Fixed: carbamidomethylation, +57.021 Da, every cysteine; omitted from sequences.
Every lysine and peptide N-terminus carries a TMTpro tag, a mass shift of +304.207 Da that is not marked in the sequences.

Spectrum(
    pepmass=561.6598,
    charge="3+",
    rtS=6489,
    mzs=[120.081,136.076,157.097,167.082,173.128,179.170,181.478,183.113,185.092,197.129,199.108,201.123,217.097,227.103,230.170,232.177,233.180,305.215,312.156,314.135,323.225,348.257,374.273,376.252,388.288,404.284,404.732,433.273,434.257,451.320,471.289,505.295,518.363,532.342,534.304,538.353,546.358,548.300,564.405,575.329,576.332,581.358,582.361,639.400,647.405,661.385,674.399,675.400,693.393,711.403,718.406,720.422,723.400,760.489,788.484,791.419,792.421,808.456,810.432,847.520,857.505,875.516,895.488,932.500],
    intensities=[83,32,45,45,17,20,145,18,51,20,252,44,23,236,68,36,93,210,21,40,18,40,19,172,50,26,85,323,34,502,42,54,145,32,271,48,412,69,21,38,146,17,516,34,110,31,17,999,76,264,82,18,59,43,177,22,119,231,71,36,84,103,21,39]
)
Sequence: AGLELSPEMK
Reliability: 99%
Formula: C62[13C]14H129N13[15N]4O22S
Calculated mass: 1681.9570 Da
Cleavages seen: 9 of 9
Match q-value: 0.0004
Measured neutral mass: 1681.958 Da
Assigned peaks:
157.097,int(SP-CO)
167.082,int(SP-H2O)
173.128,int(LS-CO)
183.113,int(LS-H2O)
185.092,int(SP)
199.108,int(PE-CO)
201.123,int(LS)
227.103,int(PE)
305.215,intact tag
314.135,int(SPE)
348.257,a1
376.252,b1
404.732,y4++
433.273,b2
451.320,y1
518.363,a3
546.358,b3
582.361,y2
647.405,a4
675.400,b4
693.393,y3-H2O
711.403,y3
760.489,a5
788.484,b5
808.456,y4
847.520,a6
857.505,b6-H2O
875.516,b6
895.488,y5

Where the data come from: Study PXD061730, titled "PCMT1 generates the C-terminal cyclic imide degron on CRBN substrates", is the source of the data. The study covers Homo sapiens and Mus musculus. Experimental condition: run type: fraction series; material: hippocampus; tmt channels: wild type and Crbn knockout mice (4 each); fraction: 7. Proteins were cut into peptides with trypsin. Mass spectrometer Orbitrap Eclipse, fragmentation HCD.